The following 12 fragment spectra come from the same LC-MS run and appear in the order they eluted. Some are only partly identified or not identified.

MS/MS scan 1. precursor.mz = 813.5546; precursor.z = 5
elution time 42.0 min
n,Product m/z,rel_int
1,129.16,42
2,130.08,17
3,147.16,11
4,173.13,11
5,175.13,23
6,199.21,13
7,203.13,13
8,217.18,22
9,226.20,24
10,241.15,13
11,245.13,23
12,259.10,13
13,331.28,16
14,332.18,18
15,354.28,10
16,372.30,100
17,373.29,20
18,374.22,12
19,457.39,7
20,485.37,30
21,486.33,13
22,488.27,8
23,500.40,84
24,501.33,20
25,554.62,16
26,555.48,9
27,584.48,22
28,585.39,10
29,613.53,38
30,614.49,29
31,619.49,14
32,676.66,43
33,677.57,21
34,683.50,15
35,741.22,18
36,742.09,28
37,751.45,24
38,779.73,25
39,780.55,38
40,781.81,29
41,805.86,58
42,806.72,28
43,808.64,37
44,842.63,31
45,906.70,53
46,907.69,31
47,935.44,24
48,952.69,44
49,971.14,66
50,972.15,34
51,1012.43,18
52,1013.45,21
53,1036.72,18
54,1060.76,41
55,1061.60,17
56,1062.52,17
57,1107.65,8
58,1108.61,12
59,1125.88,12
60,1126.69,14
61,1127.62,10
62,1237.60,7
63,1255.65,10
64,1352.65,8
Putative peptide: KMAPPPKEVEEDSEDEEMSEDEDDSSGEEEVVIPQK at M+1 (60%) / MAPPPKEVEEDSEDEEMSEDEDDSSGEEEVVIPQKK at M+1 (30%)
Observed mass: 4062.737 Da (M+1 peak)
What each peak is (first sequence): {"y1-H2O": 129.16, "y1": 147.16, "b3": 331.28, "y3-H2O": 354.28, "y3": 372.30, "y3 isotope": 373.29, "y4": 485.37, "y4 isotope": 486.33, "b10++": 554.62, "y5": 584.48, "y5 isotope": 585.39, "b12++": 676.66, "y6": 683.50, "b16++": 906.70, "b17++": 971.14, "b18++": 1036.72, "b10": 1107.65, "y20++": 1126.69}

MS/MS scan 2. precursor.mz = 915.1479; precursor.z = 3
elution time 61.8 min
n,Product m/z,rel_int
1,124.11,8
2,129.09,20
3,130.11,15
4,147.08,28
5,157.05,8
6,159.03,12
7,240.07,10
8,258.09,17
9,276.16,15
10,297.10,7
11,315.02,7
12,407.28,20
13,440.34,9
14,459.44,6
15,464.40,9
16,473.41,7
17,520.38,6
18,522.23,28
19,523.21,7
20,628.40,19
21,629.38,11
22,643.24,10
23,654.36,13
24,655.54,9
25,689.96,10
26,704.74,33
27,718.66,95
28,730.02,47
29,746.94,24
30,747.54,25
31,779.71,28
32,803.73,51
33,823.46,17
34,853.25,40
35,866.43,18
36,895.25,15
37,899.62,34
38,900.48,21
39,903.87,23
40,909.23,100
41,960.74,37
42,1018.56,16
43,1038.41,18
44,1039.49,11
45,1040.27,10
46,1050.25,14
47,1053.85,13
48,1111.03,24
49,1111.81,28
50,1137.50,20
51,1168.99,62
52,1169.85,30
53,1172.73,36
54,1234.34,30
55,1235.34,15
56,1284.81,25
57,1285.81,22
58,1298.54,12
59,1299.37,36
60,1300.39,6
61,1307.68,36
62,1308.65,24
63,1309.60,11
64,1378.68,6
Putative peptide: RGILTLKYPIEHGIITNWDDMEK at M+1 (90%)
Mods: none | Cleavages seen: 12 of 22 | Observed mass: 2742.422 Da (M+1 peak)
What each peak is: {"a1 or y1-H2O": 129.09, "y1": 147.08, "W immonium": 159.03, "y2-H2O": 258.09, "y2": 276.16, "y3": 407.28, "b4": 440.34, "b8++": 473.41, "y4": 522.23, "y4 isotope": 523.21, "b11++": 643.24, "b6": 654.36, "y12++": 730.02, "b20+++": 779.71, "y6": 823.46, "b15++": 853.25, "b22+++": 866.43, "y15++": 899.62, "b16++": 903.87, "precursor-H2O+++": 909.23, "b17++": 960.74, "y8": 1038.41, "y8 isotope": 1039.49, "b18++": 1053.85, "b19++": 1111.03, "b20++": 1168.99, "b21++": 1234.34, "b11": 1284.81, "b11 isotope": 1285.81, "b22++": 1298.54}

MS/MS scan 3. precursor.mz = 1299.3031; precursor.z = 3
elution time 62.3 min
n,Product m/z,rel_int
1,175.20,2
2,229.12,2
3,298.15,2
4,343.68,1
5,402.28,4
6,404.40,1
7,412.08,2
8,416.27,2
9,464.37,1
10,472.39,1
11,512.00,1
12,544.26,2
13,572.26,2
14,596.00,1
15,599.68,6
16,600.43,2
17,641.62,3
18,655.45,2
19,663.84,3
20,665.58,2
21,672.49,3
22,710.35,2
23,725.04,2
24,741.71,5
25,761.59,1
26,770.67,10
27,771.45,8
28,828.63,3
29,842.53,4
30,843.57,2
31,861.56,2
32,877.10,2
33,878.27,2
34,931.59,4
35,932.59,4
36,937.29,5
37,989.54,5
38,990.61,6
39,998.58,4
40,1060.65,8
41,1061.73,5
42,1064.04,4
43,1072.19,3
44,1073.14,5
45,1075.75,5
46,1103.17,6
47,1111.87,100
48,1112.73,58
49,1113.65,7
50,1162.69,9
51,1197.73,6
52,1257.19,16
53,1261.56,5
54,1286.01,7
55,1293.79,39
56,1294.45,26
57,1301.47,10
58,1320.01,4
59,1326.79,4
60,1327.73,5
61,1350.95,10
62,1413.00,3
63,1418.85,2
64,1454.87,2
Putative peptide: GGPAEGQLQENDRVAMVNGVSMDNVEHAFAVQQLRK at M+1 (35%) / GGPAEGQLQENDRVAMVN(deam)GVSMDNVEHAFAVQQLRK (25%) / GGPAEGQLQENDRVAMVNGVSMDN(deam)VEHAFAVQQLRK (15%) / GGPAEGQLQENDR(cit)VAMVNGVSMDNVEHAFAVQQLRK (5%)
Observed mass: 3894.887 Da (M+1 peak)
What each peak is (first sequence): {"b5": 412.08, "y3": 416.27, "y4": 544.26, "y11++": 663.84, "y5": 672.49, "b8": 710.35, "y13++": 770.67, "y7": 842.53, "y7 isotope": 843.57, "b17++": 877.10, "y8": 989.54, "y9": 1060.65, "y9 isotope": 1061.73, "y19++": 1072.19, "b22-H2O++ or b32-H2O+++": 1111.87, "y10": 1197.73, "precursor-NH3+++": 1293.79, "y11": 1326.79}

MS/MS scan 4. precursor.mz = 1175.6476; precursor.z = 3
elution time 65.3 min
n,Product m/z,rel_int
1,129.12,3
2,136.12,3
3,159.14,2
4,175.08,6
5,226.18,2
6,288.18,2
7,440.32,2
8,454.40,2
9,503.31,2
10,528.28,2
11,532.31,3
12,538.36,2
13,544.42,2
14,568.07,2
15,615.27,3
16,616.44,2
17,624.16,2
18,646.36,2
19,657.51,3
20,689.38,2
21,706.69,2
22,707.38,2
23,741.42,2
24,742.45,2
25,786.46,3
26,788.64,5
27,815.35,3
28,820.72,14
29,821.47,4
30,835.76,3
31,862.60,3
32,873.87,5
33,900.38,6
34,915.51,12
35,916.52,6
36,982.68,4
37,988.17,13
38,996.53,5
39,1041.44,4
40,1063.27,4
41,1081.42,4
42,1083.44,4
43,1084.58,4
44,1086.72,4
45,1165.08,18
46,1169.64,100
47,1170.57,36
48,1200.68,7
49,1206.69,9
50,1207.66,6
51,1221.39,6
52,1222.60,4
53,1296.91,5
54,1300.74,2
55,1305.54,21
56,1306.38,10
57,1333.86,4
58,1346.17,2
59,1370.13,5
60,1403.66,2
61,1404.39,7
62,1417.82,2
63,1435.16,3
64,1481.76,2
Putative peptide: LFTTVRPLIQVQLSEEQIRNKDEEIQQLR at M+1 (85%)
Mods: none | Cleavages seen: 8 of 28 | Observed mass: 3523.921 Da (M+1 peak)
What each peak is: {"y1": 175.08, "y2": 288.18, "y5": 657.51, "y6": 786.46, "b7": 815.35, "y7": 915.51, "y7 isotope": 916.52, "y24+++ or b25-H2O+++": 988.17, "b9": 1041.44, "b22++": 1305.54, "y23++": 1403.66}

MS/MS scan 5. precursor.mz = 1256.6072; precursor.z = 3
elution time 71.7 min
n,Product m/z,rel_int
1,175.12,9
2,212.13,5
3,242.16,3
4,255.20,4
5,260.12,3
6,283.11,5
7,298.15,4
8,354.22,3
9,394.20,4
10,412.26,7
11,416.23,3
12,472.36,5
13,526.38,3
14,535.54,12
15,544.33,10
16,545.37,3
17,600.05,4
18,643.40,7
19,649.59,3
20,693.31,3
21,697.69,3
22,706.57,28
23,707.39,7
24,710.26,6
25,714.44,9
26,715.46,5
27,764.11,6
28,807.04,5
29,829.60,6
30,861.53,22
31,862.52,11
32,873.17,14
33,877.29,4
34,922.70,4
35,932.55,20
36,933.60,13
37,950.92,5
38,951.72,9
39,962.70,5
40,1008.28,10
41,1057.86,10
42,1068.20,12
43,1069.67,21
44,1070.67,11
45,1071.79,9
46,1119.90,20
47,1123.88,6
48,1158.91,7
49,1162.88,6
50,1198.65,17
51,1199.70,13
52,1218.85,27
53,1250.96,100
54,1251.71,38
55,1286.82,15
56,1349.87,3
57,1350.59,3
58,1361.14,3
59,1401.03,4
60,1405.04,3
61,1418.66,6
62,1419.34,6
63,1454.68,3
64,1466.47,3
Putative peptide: GGPAEGQLQENDRVAMVN(deam)GVSMDNVEHAFAVQQLR (65%) / GGPAEGQLQENDRVAMVNGVSMDNVEHAFAVQQLR at M+1 (10%) / GGPAEGQLQENDR(cit)VAMVNGVSMDNVEHAFAVQQLR (5%)
Observed mass: 3766.800 Da
What each peak is (first sequence): {"y1": 175.12, "b3": 212.13, "a4": 255.20, "b4": 283.11, "b5-H2O": 394.20, "b5": 412.26, "y3": 416.23, "y9++": 535.54, "y4": 544.33, "y4 isotope": 545.37, "y10++": 600.05, "y5": 643.40, "y11++": 649.59, "b8-NH3": 693.31, "y12++": 706.57, "b8": 710.26, "y6": 714.44, "y6 isotope": 715.46, "y13++": 764.11, "y14++": 829.60, "y7": 861.53, "y7 isotope": 862.52, "y15++": 873.17, "y16++": 922.70, "y8": 932.55, "y8 isotope": 933.60, "y17++": 950.92, "y18++": 1008.28, "y19++ or y28+++": 1057.86, "y9": 1069.67, "y9 isotope": 1070.67, "y30+++": 1119.90, "y10": 1198.65, "y10 isotope": 1199.70, "y33+++": 1218.85, "precursor-H2O+++": 1250.96, "y23++": 1286.82, "b27++": 1418.66}

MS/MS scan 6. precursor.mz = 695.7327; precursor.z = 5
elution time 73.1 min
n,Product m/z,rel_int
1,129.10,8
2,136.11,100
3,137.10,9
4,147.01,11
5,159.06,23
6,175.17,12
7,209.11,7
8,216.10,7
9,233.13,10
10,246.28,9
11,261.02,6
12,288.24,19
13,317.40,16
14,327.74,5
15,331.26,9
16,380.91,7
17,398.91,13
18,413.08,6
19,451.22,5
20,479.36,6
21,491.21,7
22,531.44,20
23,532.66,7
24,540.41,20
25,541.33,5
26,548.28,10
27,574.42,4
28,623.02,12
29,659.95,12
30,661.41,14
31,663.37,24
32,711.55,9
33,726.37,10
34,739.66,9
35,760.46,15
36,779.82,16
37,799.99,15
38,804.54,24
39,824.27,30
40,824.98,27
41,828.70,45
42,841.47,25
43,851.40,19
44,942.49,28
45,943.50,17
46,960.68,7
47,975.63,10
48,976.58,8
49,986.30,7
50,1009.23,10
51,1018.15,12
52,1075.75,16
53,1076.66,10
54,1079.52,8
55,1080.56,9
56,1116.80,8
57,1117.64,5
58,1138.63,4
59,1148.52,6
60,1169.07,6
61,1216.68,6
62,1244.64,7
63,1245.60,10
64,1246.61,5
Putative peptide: YPIEHGIITNWDDM(ox)EKIWHHTFYNELR at M+1 (80%)
Observed mass: 3473.627 Da (M+1 peak)
What each peak is: {"Y immonium": 136.11, "W immonium": 159.06, "y1": 175.17, "y3++": 209.11, "a2": 233.13, "b2": 261.02, "y2": 288.24, "y4": 531.44, "y8++": 540.41, "y6": 841.47, "b14++ or y19+++": 851.40, "y7": 942.49, "y7 isotope": 943.50, "y14++": 960.68, "y15-H2O++": 1009.23, "y15++": 1018.15, "y16++": 1075.75, "y8": 1079.52, "b10": 1138.63}

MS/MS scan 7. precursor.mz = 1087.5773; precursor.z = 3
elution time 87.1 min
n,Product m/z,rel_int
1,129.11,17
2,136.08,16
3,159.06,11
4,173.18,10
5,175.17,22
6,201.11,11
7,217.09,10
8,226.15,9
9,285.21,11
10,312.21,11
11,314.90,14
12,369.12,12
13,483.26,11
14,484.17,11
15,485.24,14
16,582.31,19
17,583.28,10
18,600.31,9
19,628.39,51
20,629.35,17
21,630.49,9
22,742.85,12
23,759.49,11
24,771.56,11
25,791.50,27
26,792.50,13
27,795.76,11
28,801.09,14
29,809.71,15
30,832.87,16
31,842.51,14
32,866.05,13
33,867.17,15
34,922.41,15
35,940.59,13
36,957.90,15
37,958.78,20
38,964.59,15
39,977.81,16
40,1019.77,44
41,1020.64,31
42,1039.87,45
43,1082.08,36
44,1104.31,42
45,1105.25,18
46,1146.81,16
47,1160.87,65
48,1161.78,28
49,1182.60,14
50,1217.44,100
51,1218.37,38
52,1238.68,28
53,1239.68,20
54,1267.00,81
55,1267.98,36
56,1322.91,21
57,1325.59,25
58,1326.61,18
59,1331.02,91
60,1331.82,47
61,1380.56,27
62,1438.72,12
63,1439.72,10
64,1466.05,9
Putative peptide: ESIGNVQVLLEYHIAYLKEVEQLRMER at M+1 (90%)
Mods: none | Cleavages seen: 12 of 26 | Observed mass: 3259.710 Da (M+1 peak)
What each peak is: {"Y immonium": 136.08, "y1": 175.17, "b2": 217.09, "b3-H2O": 312.21, "b4-H2O": 369.12, "b5-H2O": 483.26, "b6-H2O": 582.31, "b6": 600.31, "y13++": 832.87, "b9-H2O": 922.41, "b9": 940.59, "y15++": 957.90, "y24+++": 977.81, "y16++": 1039.87, "y17++": 1104.31, "y18++": 1160.87, "b11": 1182.60, "y19++": 1217.44, "y20++": 1267.00, "y21++": 1331.02, "y22++": 1380.56, "y24++": 1466.05}

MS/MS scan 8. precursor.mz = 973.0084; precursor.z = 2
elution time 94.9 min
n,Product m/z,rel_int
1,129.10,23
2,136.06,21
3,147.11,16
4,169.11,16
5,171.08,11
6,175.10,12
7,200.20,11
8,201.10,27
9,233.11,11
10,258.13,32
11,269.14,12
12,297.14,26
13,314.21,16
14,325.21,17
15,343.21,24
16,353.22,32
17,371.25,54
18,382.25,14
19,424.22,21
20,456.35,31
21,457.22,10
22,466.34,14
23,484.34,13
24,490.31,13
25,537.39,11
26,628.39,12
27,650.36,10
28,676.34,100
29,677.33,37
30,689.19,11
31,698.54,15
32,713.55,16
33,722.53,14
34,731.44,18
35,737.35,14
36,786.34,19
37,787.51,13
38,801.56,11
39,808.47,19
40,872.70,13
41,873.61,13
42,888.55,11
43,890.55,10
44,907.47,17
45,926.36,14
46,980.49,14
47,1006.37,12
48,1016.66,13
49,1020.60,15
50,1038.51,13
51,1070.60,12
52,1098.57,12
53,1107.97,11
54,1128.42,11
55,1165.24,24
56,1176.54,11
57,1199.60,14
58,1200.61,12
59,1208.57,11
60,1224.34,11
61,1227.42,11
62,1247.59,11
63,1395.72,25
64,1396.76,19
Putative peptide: ISLGLPVGAVINC(diox)ADNTGAK (85%)
Mods: dioxidation on C13 | Error: +1.9 ppm | Cleavages seen: 11 of 19 | Observed mass: 1944.002 Da
What each peak is: {"y1-H2O": 129.10, "y1": 147.11, "y2-H2O": 200.20, "b2": 201.10, "y3-NH3": 258.13, "b3": 314.21, "a4": 343.21, "b4-H2O": 353.22, "b4": 371.25, "a5": 456.35, "b5-H2O": 466.34, "b5": 484.34, "y5": 490.31, "y7": 676.34, "y7 isotope": 677.33, "y15++": 731.44, "b8": 737.35, "b9": 808.47, "b11": 1020.60, "y10": 1038.51, "y12": 1208.57, "y13-H2O": 1247.59}

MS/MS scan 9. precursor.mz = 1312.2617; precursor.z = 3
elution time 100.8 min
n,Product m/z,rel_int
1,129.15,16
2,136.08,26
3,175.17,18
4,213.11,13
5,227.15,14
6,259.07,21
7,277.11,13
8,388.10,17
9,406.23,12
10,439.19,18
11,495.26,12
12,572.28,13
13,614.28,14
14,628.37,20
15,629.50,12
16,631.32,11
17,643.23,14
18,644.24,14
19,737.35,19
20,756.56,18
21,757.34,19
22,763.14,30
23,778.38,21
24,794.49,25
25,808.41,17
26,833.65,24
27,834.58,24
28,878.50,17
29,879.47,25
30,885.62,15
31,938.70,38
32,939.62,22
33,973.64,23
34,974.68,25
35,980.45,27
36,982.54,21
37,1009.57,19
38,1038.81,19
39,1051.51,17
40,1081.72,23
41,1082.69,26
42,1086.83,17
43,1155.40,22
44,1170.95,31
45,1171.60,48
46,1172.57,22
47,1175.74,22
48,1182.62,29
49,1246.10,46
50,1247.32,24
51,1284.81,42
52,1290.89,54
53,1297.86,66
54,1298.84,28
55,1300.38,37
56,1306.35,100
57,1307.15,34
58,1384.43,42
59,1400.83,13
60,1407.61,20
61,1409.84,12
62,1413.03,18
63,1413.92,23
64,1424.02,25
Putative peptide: EM(ox)EENFALEAANYEDTIGRLQDEIQNMKEEMAR at M+1 (85%)
Mods: oxidation on M2 | Cleavages seen: 9 of 32 | Observed mass: 3933.763 Da (M+1 peak)
What each peak is: {"Y immonium": 136.08, "y1": 175.17, "b2-H2O": 259.07, "b2": 277.11, "b3-H2O": 388.10, "b3": 406.23, "y6": 763.14, "y16++": 974.68, "b8": 980.45, "y18++": 1081.72, "y21++": 1284.81, "precursor-H2O+++": 1306.35, "y24++": 1413.03}

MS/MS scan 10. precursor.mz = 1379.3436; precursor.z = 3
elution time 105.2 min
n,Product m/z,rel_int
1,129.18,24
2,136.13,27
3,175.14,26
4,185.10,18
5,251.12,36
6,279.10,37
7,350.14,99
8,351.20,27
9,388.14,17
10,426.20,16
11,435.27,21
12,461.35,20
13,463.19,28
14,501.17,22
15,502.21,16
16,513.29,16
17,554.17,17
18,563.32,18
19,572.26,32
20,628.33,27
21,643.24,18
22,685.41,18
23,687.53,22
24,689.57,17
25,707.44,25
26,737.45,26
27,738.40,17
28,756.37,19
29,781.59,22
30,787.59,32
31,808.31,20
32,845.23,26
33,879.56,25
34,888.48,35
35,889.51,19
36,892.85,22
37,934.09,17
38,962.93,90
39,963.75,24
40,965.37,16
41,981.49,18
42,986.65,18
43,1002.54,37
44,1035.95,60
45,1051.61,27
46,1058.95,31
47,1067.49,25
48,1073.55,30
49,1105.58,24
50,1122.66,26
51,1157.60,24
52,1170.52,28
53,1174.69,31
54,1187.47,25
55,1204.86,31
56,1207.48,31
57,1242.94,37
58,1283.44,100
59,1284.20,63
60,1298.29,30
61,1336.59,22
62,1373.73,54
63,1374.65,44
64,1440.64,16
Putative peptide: MFAIYDGFEGFAN(deam)GQIKEIGWADVGGWTGQGGSILGTKR at M+1 (55%) / MFAIYDGFEGFANGQIKEIGWADVGGWTGQGGSILGTKR at M+2 (25%) / MFAIYDGFEGFANGQ(deam)IKEIGWADVGGWTGQGGSILGTKR at M+1 (5%)
Observed mass: 4135.009 Da (M+1 peak)
What each peak is (first sequence): {"Y immonium": 136.13, "y1": 175.14, "a2": 251.12, "b2": 279.10, "b3": 350.14, "b3 isotope": 351.20, "y4": 461.35, "b4": 463.19, "y6": 687.53, "y7-H2O": 756.37, "y16++": 787.59, "y9": 888.48, "y9 isotope": 889.51, "y21++": 1058.95, "b19++": 1067.49, "y11": 1073.55, "y12-NH3": 1157.60, "y12": 1174.69, "y23++": 1187.47, "y26++": 1336.59}

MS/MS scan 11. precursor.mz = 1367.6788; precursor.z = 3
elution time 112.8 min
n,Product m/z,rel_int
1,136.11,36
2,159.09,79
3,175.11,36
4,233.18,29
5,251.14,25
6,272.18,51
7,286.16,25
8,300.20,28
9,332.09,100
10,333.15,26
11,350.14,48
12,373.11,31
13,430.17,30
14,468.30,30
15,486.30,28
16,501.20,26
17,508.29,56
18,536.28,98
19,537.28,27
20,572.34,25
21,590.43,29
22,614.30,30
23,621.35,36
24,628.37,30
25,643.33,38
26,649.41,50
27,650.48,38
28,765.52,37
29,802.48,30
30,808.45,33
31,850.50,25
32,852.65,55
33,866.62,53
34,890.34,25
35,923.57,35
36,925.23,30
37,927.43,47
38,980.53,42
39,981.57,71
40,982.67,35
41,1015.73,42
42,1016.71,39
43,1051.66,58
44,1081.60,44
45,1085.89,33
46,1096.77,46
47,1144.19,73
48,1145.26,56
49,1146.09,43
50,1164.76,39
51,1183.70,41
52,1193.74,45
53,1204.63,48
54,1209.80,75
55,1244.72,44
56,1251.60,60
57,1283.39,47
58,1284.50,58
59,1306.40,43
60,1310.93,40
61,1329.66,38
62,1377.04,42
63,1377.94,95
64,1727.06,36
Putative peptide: YSVWIGGSILASLSTFQQMWISKQEYDESGPSIVHR at M+1 (60%) / YSVWIGGSILASLSTFQQMWISKQ(deam)EYDESGPSIVHR (15%) / YSVWIGGSILASLSTFQQ(deam)MWISKQEYDESGPSIVHR (5%)
Observed mass: 4100.015 Da (M+1 peak)
What each peak is (first sequence): {"Y immonium": 136.11, "W immonium": 159.09, "y1": 175.11, "b2-H2O": 233.18, "b2": 251.14, "b3": 350.14, "b4": 536.28, "b4 isotope": 537.28, "b5": 649.41, "y7": 765.52, "b8": 850.50, "y8": 852.65, "y15++": 866.62, "y9": 981.57, "y9 isotope": 982.67, "y18++": 1081.60, "y10": 1096.77, "y20++": 1209.80, "y21++": 1283.39, "y23++": 1377.04}

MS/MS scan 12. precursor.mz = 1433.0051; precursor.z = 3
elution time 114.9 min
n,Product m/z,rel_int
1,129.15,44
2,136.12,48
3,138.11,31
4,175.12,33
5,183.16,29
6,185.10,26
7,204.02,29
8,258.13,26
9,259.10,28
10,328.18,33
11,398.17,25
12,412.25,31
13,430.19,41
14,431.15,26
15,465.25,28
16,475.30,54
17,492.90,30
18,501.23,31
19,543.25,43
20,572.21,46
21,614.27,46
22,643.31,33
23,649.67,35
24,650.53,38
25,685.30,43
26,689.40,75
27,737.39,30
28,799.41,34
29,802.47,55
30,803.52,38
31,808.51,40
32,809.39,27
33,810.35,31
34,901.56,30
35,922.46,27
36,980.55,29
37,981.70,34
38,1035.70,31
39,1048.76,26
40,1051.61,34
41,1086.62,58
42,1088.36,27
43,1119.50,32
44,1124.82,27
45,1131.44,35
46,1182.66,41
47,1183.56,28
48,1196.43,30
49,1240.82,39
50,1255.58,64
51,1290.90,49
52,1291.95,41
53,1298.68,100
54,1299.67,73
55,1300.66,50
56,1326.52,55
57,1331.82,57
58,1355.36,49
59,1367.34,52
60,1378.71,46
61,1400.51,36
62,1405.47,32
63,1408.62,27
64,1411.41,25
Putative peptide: LC(diox)YVALDFEQEMATAASSSSLEKSYELPDGQVITIGNER (35%)
Observed mass: 4295.993 Da
What each peak is: {"Y immonium": 136.12, "y1": 175.12, "b3": 412.25, "y4": 475.30, "y6": 689.40, "y7": 802.47, "b7": 810.35, "y8": 901.56, "y10": 1086.62, "y20++": 1124.82, "y23++": 1255.58, "y24++": 1290.90, "y12": 1298.68, "y12 isotope": 1299.67, "y25++": 1326.52}

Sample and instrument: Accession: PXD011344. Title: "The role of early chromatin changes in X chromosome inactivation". The sample was obtained from Mus musculus. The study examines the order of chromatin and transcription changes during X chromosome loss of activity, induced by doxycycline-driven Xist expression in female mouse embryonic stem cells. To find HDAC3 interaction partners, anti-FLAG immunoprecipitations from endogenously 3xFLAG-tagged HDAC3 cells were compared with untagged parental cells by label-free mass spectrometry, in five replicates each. Proteins were proteolysed with trypsin. Instrument: Orbitrap Fusion (fragmentation by HCD). The fragment scans are low resolution (about ±0.5 m/z).